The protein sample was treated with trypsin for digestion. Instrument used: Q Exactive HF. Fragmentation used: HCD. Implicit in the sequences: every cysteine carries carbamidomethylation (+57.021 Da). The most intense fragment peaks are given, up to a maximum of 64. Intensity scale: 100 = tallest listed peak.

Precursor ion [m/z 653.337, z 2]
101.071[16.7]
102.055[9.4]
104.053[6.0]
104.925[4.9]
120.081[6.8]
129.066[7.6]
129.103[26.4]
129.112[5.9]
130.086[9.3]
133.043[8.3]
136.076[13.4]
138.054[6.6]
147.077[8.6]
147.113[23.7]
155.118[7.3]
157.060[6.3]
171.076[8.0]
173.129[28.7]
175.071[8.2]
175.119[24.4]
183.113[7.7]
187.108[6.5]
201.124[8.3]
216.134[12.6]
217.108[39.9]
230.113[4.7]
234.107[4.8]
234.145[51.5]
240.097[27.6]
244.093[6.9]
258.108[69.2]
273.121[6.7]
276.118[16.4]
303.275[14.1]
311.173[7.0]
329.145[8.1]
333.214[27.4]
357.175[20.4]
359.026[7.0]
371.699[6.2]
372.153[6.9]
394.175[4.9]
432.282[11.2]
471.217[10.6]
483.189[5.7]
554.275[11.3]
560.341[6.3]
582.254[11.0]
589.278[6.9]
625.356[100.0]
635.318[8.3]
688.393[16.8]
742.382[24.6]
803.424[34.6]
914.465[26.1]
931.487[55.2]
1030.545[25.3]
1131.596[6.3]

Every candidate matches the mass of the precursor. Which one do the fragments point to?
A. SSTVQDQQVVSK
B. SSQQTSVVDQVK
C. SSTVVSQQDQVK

A. How many b and y ions match? 12 for A, 3 for B and 6 for C.

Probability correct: 99%
Peak identities:
- y1, 147.113
- y2, 234.145
- y3, 333.214
- y4, 432.282
- y5, 560.341
- y6, 688.393
- y7, 803.424
- y8, 931.487
- y9, 1030.545
- y10, 1131.596
- b2, 175.071
- b3, 276.118
- y1-H2O, 129.103
- y1-NH3, 130.086
- y2-H2O, 216.134
- y8-NH3, 914.465
- b2-H2O, 157.060
- b3-H2O, 258.108
- b4-H2O, 357.175
- a2, 147.077
- int. TV-CO, 173.129
- int. TV-H2O, 183.113
- int. VS, 187.108
- int. TV, 201.124
- int. QD, 244.093
- int. QDQ, 372.153
- int. VQDQ, 471.217
- Q immonium, 101.071